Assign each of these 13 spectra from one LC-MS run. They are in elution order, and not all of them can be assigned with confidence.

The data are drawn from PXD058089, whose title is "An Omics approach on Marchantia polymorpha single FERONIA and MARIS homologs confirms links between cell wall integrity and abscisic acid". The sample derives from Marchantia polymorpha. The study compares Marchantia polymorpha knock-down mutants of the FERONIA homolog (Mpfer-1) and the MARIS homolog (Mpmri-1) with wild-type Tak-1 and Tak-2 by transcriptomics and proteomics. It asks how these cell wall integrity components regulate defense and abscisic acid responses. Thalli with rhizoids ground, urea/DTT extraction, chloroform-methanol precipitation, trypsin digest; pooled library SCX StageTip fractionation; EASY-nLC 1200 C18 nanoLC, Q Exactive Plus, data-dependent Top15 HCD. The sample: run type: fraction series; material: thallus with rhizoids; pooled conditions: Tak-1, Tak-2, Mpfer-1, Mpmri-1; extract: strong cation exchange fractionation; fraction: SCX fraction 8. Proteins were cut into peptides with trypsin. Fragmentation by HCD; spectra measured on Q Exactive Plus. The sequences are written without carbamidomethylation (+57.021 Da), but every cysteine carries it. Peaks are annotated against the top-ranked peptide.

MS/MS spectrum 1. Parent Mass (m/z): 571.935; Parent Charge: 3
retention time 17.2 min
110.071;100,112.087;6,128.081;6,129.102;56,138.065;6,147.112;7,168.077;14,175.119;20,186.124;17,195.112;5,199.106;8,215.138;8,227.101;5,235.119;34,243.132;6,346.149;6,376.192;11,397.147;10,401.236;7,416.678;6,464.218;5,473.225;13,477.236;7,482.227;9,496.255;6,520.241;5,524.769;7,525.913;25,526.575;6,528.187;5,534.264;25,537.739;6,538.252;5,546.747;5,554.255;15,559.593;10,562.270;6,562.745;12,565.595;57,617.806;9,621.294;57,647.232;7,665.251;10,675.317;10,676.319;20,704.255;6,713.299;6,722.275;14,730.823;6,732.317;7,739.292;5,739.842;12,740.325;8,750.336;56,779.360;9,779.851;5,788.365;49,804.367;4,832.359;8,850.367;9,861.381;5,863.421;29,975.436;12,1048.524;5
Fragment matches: 110.071 (imm(H)) | 112.087 (imm(R-NH3)) | 175.119 (y1) | 186.124 (internal GK) | 199.106 (internal PE-CO) | 215.138 (internal LE-CO) | 227.101 (internal PE) | 235.119 (b2) | 243.132 (internal LE) | 346.149 (b3-H2O) | 376.192 (y4) | 416.678 (b8-H2O++) | 473.225 (b9-H2O++) | 477.236 (y5) | 482.227 (b9++) | 496.255 (y10++) | 524.769 (y11++) | 525.913 (y16+++) | 534.264 (y6) | 537.739 (b10-H2O++) | 546.747 (b10++) | 565.595 (precursor-H2O+++) | 617.806 (y13++) | 621.294 (y7) | 647.232 (b6-H2O) | 665.251 (b6) | 675.317 (y14++) | 704.255 (b7-H2O) | 722.275 (b7) | 730.823 (y15-H2O++) | 732.317 (y8-H2O) | 739.842 (y15++) | 750.336 (y8) | 779.360 (y16-H2O++) | 779.851 (y16-NH3++) | 788.365 (y16++) | 832.359 (b8-H2O) | 850.367 (b8) | 863.421 (y9) | 1048.524 (y11)
Best candidate: HPEDGEGKLESGTGSGR via the M+1 peak
Match probability: 99%
Elemental formula: C68H109N23O29
Bonds covered: 13 of 16
Precursor neutral mass: 1712.783 Da (M+1 peak)

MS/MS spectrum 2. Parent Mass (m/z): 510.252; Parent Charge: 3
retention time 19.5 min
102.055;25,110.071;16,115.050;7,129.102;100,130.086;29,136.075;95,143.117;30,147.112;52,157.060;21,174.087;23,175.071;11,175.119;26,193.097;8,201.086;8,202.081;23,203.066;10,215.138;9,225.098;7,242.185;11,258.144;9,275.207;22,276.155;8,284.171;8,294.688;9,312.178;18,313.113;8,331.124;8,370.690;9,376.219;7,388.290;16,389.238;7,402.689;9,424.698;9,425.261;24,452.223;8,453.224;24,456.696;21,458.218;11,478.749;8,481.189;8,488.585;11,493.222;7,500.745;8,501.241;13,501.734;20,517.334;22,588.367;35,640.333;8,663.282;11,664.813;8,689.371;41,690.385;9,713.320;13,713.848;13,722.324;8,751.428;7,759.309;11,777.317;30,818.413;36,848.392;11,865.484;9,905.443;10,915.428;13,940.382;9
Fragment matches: 102.055 (imm(E)) | 129.102 (y1-H2O) | 130.086 (y1-NH3) | 136.075 (imm(Y)) | 147.112 (y1) | 275.207 (y2) | 294.688 (y5++) | 376.219 (y6++) | 388.290 (y3) | 488.585 (precursor-CH4SO+++) | 517.334 (y4) | 588.367 (y5) | 640.333 (y11++) | 663.282 (b5) | 713.320 (b7-CH4SO) | 713.848 (y12++) | 751.428 (y6) | 759.309 (b7-H2O) | 777.317 (b7) | 865.484 (y8) | 940.382 (b8)
Best candidate: TM(ox)REEGGYAEIKK via the M+1 peak
Match probability: 90%
Elemental formula: C64H106N18O23S
Bonds covered: 9 of 12
Organism: Marchantia polymorpha
Precursor neutral mass: 1527.734 Da (M+1 peak)

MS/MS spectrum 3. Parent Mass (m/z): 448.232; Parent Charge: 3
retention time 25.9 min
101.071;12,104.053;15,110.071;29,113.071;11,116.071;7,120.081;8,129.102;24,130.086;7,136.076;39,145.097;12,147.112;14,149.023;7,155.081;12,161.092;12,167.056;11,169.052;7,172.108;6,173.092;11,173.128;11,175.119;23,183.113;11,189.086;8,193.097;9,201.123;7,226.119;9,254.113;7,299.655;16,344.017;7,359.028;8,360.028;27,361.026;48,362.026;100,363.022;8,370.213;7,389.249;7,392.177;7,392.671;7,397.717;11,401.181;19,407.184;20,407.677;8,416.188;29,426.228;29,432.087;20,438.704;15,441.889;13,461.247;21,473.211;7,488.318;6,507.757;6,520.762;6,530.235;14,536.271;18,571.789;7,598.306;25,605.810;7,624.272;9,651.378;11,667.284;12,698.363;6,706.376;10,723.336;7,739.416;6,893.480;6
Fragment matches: 101.071 (a1) | 110.071 (imm(H)) | 136.076 (imm(Y)) | 172.108 (a2) | 175.119 (y1) | 254.113 (b3-NH3) | 299.655 (y5++) | 397.717 (y7++) | 426.228 (y8++) | 441.889 (precursor-H2O+++) | 461.247 (y4) | 473.211 (b5-H2O) | 507.757 (y9++) | 530.235 (b6-H2O) | 536.271 (y10++) | 571.789 (y11++) | 598.306 (y5)
Best candidate: QAAGYGPVHTNAR via the M+1 peak
Match probability: 90%
Elemental formula: C57H88N20O18
Bonds covered: 8 of 12
Organism: Marchantia polymorpha
Precursor neutral mass: 1341.674 Da (M+1 peak)

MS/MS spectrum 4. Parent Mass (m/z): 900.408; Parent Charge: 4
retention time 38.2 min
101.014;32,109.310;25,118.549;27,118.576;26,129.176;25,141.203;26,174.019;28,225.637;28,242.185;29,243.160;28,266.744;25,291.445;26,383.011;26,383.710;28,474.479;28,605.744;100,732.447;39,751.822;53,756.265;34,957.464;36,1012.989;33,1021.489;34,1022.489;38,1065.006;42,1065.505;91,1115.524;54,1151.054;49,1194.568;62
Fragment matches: 605.744 (b14++) | 957.464 (y19++) | 1012.989 (y20-NH3++) | 1021.489 (y20++) | 1065.006 (y21++) | 1065.505 (y21++ isotope) | 1115.524 (y22++) | 1151.054 (y23++) | 1194.568 (y24++)
Best candidate: NSSHDNAGAGGGNASATSQSAASSHAGPALQQQQGYGR via the M+1 peak
Match probability: 60%
Precursor neutral mass: 3597.603 Da (M+1 peak)

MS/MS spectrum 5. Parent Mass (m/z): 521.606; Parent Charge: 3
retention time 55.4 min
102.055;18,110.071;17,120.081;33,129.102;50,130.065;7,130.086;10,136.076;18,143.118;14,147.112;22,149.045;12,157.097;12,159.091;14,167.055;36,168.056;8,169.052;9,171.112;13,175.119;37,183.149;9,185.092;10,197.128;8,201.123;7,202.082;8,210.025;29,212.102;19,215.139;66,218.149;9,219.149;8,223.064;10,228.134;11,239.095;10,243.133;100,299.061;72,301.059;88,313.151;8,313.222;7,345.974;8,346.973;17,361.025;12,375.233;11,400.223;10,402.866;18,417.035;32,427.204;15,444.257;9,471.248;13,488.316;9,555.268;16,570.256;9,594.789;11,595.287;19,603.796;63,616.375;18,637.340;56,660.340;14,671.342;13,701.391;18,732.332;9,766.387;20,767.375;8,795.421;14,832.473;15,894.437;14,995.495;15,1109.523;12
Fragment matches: 102.055 (imm(E)) | 110.071 (imm(H)) | 175.119 (y1) | 215.139 (a2) | 243.133 (b2) | 313.151 (internal PNT) | 402.866 (y10+++) | 427.204 (y3) | 555.268 (y9++) | 594.789 (y10-H2O++) | 595.287 (y10-NH3++) | 603.796 (y10++) | 637.340 (y5) | 660.340 (y11++) | 766.387 (y6) | 894.437 (y7) | 995.495 (y8) | 1109.523 (y9)
Best candidate: IELPNTQEPIHDR via the M+1 peak
Match probability: 99%
Elemental formula: C67H108N20O23
Bonds covered: 9 of 12
Precursor neutral mass: 1561.796 Da (M+1 peak)

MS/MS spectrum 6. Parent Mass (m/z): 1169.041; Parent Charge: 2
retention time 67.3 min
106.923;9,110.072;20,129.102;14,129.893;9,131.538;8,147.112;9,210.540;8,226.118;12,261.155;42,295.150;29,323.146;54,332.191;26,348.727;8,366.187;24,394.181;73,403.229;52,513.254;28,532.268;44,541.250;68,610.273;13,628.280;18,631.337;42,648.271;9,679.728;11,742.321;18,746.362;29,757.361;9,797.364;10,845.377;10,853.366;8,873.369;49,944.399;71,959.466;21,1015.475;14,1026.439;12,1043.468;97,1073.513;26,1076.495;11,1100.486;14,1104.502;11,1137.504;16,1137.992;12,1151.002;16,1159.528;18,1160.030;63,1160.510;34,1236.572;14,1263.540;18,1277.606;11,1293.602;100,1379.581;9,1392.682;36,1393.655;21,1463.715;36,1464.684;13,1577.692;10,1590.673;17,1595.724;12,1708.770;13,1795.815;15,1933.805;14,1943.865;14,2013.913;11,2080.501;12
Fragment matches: 110.072 (imm(H)) | 129.102 (y1-H2O) | 147.112 (y1) | 261.155 (y2) | 295.150 (a4) | 323.146 (b4) | 332.191 (y3) | 366.187 (a5) | 394.181 (b5) | 403.229 (y4) | 513.254 (a6) | 532.268 (y5) | 541.250 (b6) | 610.273 (b7-H2O) | 628.280 (b7) | 631.337 (y6) | 742.321 (b8) | 746.362 (y7) | 853.366 (b17++) | 873.369 (b9) | 944.399 (b10) | 959.466 (y9) | 1015.475 (a11) | 1026.439 (b11-NH3) | 1043.468 (b11) | 1073.513 (y10) | 1100.486 (b12) | 1104.502 (y21++) | 1159.528 (precursor-H2O++) | 1160.030 (precursor-NH3++) | 1236.572 (y11) | 1263.540 (b13) | 1293.602 (y12) | 1392.682 (y13) | 1463.715 (y14) | 1708.770 (y16) | 1795.815 (y17) | 2013.913 (y19)
Best candidate: AGGHAFSNMAVGYNNVDVEAANK via the M+1 peak
Match probability: 99%
Elemental formula: C99H150N30O34S
Bonds covered: 19 of 22
Organism: Marchantia polymorpha
Precursor neutral mass: 2336.067 Da (M+1 peak)

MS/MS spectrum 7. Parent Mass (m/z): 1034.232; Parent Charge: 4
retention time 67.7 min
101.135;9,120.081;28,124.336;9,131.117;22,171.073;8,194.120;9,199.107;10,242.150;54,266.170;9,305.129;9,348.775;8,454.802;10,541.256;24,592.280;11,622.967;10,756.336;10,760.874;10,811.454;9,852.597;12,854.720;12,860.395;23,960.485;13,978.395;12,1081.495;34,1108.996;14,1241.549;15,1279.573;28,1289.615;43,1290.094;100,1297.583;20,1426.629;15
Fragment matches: 120.081 (imm(F)) | 242.150 (b2) | 541.256 (y9++) | 960.485 (b8) | 1081.495 (y9) | 1108.996 (y20++) | 1289.615 (y23++)
Best candidate: LQPTYQTQSSFSGQPTYTTQNTYAGTPTPPHYSESHK via the M+3 peak
Match probability: 50%
Other candidates: LQPTYQTQSSFSGQPTYTTQN(deam)TYAGTPTPPHYSESHK via the M+2 peak (confidence 5%)
Either deamidation, or the instrument picked a heavier isotope.
Precursor neutral mass: 4132.899 Da (M+3 peak)

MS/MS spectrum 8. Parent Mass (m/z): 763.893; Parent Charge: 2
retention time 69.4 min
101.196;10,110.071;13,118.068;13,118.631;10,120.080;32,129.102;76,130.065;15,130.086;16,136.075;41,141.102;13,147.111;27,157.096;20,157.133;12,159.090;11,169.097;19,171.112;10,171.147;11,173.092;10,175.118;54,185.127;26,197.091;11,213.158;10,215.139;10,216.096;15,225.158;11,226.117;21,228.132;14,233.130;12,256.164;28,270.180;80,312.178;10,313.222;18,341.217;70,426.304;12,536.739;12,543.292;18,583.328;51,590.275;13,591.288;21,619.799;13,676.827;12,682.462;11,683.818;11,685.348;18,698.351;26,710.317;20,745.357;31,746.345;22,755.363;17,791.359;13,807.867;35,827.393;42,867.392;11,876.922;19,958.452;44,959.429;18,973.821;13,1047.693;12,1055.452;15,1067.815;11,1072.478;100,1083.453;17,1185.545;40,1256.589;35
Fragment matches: 110.071 (imm(H)) | 129.102 (a2) | 157.096 (b2) | 157.133 (internal IA-CO) | 175.118 (y1) | 185.127 (internal IA) | 213.158 (internal VI) | 215.139 (internal TL) | 228.132 (internal LN) | 270.180 (b3) | 312.178 (y2) | 313.222 (a4) | 341.217 (b4) | 536.739 (y9++) | 583.328 (y5) | 619.799 (y11-H2O++) | 676.827 (y12-NH3++) | 685.348 (y12++) | 698.351 (y6) | 827.393 (y7) | 958.452 (y8) | 1055.452 (y9-NH3) | 1072.478 (y9) | 1185.545 (y10) | 1256.589 (y11)
Best candidate: GVIALNMEDGTLHR via the M+1 peak
Match probability: 99%
Elemental formula: C64H108N20O21S
Bonds covered: 10 of 13
Organism: Marchantia polymorpha
Precursor neutral mass: 1525.771 Da (M+1 peak)

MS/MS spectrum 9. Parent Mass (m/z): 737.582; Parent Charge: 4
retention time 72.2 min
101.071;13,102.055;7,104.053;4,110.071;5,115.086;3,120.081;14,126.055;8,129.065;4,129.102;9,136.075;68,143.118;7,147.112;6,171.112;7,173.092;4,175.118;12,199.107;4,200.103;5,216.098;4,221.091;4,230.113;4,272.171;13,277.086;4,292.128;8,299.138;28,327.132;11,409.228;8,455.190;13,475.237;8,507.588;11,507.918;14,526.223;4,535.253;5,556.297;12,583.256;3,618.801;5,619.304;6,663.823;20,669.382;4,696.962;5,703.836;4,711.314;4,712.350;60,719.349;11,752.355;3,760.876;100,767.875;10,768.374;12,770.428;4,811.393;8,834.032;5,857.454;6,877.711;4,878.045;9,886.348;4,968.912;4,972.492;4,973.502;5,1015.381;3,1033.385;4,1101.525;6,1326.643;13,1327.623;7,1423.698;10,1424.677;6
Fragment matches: 101.071 (imm(Q)) | 102.055 (imm(E)) | 104.053 (imm(M)) | 110.071 (imm(H)) | 120.081 (imm(F)) | 129.065 (internal AG) | 136.075 (imm(Y)) | 171.112 (internal TP-CO) | 173.092 (internal AT) | 175.118 (y1) | 199.107 (internal TP) | 200.103 (internal QA) | 216.098 (internal AGS) | 221.091 (internal YG) | 230.113 (internal GAT) | 272.171 (y2) | 277.086 (internal EM(ox)) | 292.128 (internal YQ) | 299.138 (a2) | 327.132 (b2) | 409.228 (y3) | 455.190 (b3) | 475.237 (y12+++) | 507.588 (y13+++) | 507.918 (y13+++ isotope) | 526.223 (b4) | 535.253 (internal PPPQD) | 556.297 (y4) | 583.256 (b5) | 663.823 (y11++) | 669.382 (y5) | 703.836 (y12-NH3++) | 712.350 (y12++) | 752.355 (y13-NH3++) | 760.876 (y13++) | 770.428 (y6) | 811.393 (y14++) | 857.454 (y7) | 886.348 (b8) | 1015.381 (b9-H2O) | 1033.385 (b9) | 1101.525 (y9) | 1326.643 (y11) | 1423.698 (y12)
Best candidate: YYQAGSSEM(ox)YGATPPPQDESTLFHPR via the M+2 peak
Match probability: 99%
Elemental formula: C130H185N33O44S
Bonds covered: 18 of 25
Precursor neutral mass: 2946.299 Da (M+2 peak)

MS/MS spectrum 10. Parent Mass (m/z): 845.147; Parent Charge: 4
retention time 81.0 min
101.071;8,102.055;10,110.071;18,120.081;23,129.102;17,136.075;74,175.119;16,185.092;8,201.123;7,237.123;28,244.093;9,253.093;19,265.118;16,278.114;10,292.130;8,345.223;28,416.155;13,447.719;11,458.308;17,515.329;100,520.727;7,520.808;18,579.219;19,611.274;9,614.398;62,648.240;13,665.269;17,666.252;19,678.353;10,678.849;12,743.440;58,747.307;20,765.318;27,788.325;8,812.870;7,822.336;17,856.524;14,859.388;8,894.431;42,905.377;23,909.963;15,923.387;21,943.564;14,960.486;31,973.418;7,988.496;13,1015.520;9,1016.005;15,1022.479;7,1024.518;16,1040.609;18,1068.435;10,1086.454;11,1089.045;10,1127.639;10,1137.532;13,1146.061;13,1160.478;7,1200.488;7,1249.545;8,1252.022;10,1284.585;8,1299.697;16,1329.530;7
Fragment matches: 101.071 (imm(Q)) | 102.055 (imm(E)) | 110.071 (imm(H)) | 120.081 (imm(F)) | 136.075 (imm(Y)) | 175.119 (y1) | 185.092 (internal SP) | 201.123 (internal SI) | 237.123 (internal TY-CO) | 244.093 (internal NE) | 253.093 (b2) | 265.118 (internal TY) | 278.114 (internal YN) | 345.223 (y3) | 416.155 (b3) | 458.308 (y4) | 515.329 (y5) | 520.808 (y10++) | 579.219 (b4) | 614.398 (y6) | 648.240 (b5-H2O) | 665.269 (b11++) | 666.252 (b5) | 743.440 (y7) | 747.307 (b6-H2O) | 765.318 (b6) | 822.336 (b7) | 856.524 (y8) | 905.377 (b8-H2O) | 909.963 (y17++) | 923.387 (b8) | 943.564 (y9) | 960.486 (y18++) | 1015.520 (y19-H2O++) | 1016.005 (y19-NH3++) | 1024.518 (y19++) | 1040.609 (y10) | 1068.435 (b9-H2O) | 1086.454 (b9) | 1089.045 (y20++) | 1127.639 (y11) | 1146.061 (y21++) | 1200.488 (b10) | 1252.022 (b22-H2O++) | 1299.697 (y13) | 1329.530 (b11)
Best candidate: HDYYSVGTYNEQTDEFKGDSPSIEVGIGLR via the M+1 peak
Match probability: 99%
Elemental formula: C148H218N38O53
Bonds covered: 23 of 29
Precursor neutral mass: 3376.559 Da (M+1 peak)

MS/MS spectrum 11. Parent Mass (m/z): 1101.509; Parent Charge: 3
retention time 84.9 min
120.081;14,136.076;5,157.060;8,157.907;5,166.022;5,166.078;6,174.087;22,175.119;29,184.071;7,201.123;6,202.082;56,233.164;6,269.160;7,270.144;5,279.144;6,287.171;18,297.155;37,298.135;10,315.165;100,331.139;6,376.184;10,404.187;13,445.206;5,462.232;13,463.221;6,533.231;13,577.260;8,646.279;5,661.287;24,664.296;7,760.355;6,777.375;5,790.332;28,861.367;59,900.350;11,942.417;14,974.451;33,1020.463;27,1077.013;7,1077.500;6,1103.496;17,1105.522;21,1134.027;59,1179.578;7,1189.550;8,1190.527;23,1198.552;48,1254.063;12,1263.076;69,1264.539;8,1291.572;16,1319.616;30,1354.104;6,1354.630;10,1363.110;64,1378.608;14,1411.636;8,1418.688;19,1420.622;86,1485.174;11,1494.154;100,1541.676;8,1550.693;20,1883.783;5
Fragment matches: 120.081 (imm(F)) | 136.076 (imm(Y)) | 174.087 (a2) | 175.119 (y1) | 184.071 (b2-H2O) | 201.123 (internal SL) | 202.082 (b2) | 287.171 (a3) | 297.155 (b3-H2O) | 298.135 (b3-NH3) | 315.165 (b3) | 376.184 (internal LFD) | 404.187 (y3) | 445.206 (b4-NH3) | 462.232 (b4) | 463.221 (internal SLFD) | 533.231 (y4) | 577.260 (b5) | 661.287 (y5) | 664.296 (b6) | 760.355 (b7-NH3) | 777.375 (b7) | 790.332 (y6) | 861.367 (y7) | 942.417 (y17++) | 974.451 (y8) | 1020.463 (y18++) | 1077.013 (y19++) | 1103.496 (y9) | 1105.522 (y20++) | 1134.027 (y21++) | 1189.550 (y22-H2O++) | 1190.527 (y10) | 1198.552 (y22++) | 1254.063 (y23-H2O++) | 1263.076 (y23++) | 1291.572 (y11) | 1319.616 (y24++) | 1354.104 (y25-H2O++) | 1354.630 (y25-NH3++) | 1363.110 (y25++) | 1378.608 (y12) | 1411.636 (y26-H2O++) | 1418.688 (b13) | 1420.622 (y26++) | 1485.174 (y27-H2O++) | 1494.154 (y27++) | 1541.676 (y13)
Best candidate: NSLFDSLEEGGLRPASSYSTSEIAEQENDR via the M+1 peak
Match probability: 99%
Elemental formula: C137H213N39O56
Bonds covered: 24 of 29
Precursor neutral mass: 3301.505 Da (M+1 peak)

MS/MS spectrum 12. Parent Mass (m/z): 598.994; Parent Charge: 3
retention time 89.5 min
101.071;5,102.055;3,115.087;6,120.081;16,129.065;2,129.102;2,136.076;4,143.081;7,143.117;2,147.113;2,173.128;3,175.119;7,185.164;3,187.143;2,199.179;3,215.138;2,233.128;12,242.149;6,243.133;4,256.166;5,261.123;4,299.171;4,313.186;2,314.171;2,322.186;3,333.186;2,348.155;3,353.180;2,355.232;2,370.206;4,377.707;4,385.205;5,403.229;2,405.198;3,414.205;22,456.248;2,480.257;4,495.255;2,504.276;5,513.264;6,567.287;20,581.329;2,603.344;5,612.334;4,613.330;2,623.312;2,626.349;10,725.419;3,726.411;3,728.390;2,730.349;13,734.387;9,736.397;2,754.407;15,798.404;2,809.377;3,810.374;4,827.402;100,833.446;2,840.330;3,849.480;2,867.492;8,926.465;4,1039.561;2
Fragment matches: 101.071 (imm(Q)) | 102.055 (imm(E)) | 115.087 (a2) | 120.081 (imm(F)) | 129.065 (internal AG) | 136.076 (imm(Y)) | 143.081 (b2) | 175.119 (y1) | 215.138 (internal LE-CO) | 233.128 (internal PY-CO) | 242.149 (internal LQ) | 243.133 (internal LE) | 256.166 (b3) | 261.123 (internal PY) | 299.171 (internal GLQ) | 314.171 (internal ALE) | 333.186 (y3) | 348.155 (internal PYS) | 355.232 (internal LQL) | 370.206 (internal AGLQ) | 385.205 (b4) | 405.198 (y7-H2O++) | 414.205 (y7++) | 456.248 (b5) | 480.257 (y4) | 495.255 (b6-H2O) | 513.264 (b6) | 567.287 (y5) | 626.349 (b7) | 726.411 (a8) | 730.349 (y6) | 736.397 (b8-H2O) | 754.407 (b8) | 810.374 (y7-NH3) | 827.402 (y7) | 849.480 (b9-H2O) | 867.492 (b9) | 926.465 (y8) | 1039.561 (y9)
Best candidate: AALEAGLQLVPYSFTGR via the M+2 peak
Match probability: 99%
Elemental formula: C82H129N21O24
Bonds covered: 14 of 16
Precursor neutral mass: 1793.960 Da (M+2 peak)

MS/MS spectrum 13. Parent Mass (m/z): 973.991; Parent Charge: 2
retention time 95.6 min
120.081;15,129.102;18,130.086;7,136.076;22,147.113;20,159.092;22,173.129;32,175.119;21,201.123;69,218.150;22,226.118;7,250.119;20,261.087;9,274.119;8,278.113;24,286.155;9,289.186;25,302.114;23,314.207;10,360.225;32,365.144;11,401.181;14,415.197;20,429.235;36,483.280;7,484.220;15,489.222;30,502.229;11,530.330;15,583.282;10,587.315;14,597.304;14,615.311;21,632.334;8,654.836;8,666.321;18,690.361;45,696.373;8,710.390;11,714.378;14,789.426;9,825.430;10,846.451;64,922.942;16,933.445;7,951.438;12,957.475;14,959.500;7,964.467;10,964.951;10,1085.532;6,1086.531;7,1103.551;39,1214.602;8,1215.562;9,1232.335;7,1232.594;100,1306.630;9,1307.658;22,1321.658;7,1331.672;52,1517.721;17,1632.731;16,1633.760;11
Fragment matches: 129.102 (y1-H2O) | 130.086 (y1-NH3) | 147.113 (y1) | 159.092 (imm(W)) | 173.129 (a2) | 201.123 (b2) | 218.150 (y2) | 274.119 (internal DW-CO) | 286.155 (internal WV) | 289.186 (y3) | 302.114 (internal DW) | 314.207 (b3) | 360.225 (y4) | 401.181 (internal DWV) | 415.197 (internal IDW) | 429.235 (b4) | 530.330 (y6) | 587.315 (a5) | 597.304 (b5-H2O) | 615.311 (b5) | 690.361 (y7) | 696.373 (b6-H2O) | 714.378 (b6) | 789.426 (y8) | 846.451 (y9) | 957.475 (y10-NH3) | 1085.532 (y11-H2O) | 1086.531 (y11-NH3) | 1103.551 (y11) | 1215.562 (y12-NH3) | 1232.594 (y12) | 1331.672 (y13)
Best candidate: SLIDWVEEQGVCGLAAAK via the M+1 peak
Match probability: 99%
Elemental formula: C85H136N22O28S
Bonds covered: 14 of 17
Precursor neutral mass: 1945.967 Da (M+1 peak)